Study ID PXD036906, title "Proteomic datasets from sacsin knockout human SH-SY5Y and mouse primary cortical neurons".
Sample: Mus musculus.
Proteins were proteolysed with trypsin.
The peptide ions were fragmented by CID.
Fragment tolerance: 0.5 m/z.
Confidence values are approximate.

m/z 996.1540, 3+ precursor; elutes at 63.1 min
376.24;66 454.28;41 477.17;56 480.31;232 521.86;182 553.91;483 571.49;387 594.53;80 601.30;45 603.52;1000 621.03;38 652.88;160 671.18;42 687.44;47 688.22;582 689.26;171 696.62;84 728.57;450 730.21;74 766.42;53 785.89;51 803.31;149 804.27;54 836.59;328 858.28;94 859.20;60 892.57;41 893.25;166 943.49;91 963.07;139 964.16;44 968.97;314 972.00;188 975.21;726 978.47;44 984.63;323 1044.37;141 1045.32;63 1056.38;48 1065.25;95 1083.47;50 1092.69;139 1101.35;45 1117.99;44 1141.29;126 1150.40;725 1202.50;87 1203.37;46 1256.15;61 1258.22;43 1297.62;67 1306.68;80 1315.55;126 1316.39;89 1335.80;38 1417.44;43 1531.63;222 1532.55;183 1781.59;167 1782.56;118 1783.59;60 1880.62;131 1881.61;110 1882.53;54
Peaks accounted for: y1 (376.24); b2 (454.28); y2 (477.17); y6^2 (480.31); y7^2 (553.91); b3 (601.30); y8^2 (603.52); y9^2 (652.88); y4-NH3 (671.18); y4 (688.22); y4 M+1 (689.26); y10^2 or b16^3 (728.57); b4 (730.21); b11^2 (766.42); y11^2 (785.89); y5 (803.31); y5 M+1 (804.27); y12^2 (836.59); b5 (858.28); b5 M+1 (859.20); y13^2 (893.25); y14^2 (943.49); y15-H2O^2 (963.07); y15^2 (972.00); b6 (1044.37); b6 M+1 (1045.32); y16^2 (1065.25); b16^2 (1092.69); b7 (1101.35); b17-H2O^2 or b17-NH3^2 (1141.29); b17^2 (1150.40); b8 (1202.50); b8 M+1 (1203.37); b9 (1315.55); b9 M+1 (1316.39); y20^2 (1335.80); b11 (1531.63); b11 M+1 (1532.55); b13 (1781.59); b13 M+1 (1782.56); b14 (1880.62); b14 M+1 (1881.61)
Call: [TMT6plex]-SHFEQWGTLTDC[Trioxidation]VVM[Oxidation]RDPNTK[TMT6plex]
Certainty: 0.90
Modified residues: a TMT 6/10/11-plex tag on the N-terminus, trioxidation on C12, oxidation on M15 and a TMT 6/10/11-plex tag on K21
Elemental formula: C122[13C]8H202N32[15N]2O42S2
Backbone bonds with an ion: 19 of 20
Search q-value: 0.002
Protein: Heterogeneous nuclear ribonucleoprotein A1 (Hnrnpa1, P49312)
Protein positions: 32-52
Taxon: Mus musculus
Neutral mass: 2985.440 Da
Residues whose order the peaks leave open: P18-N19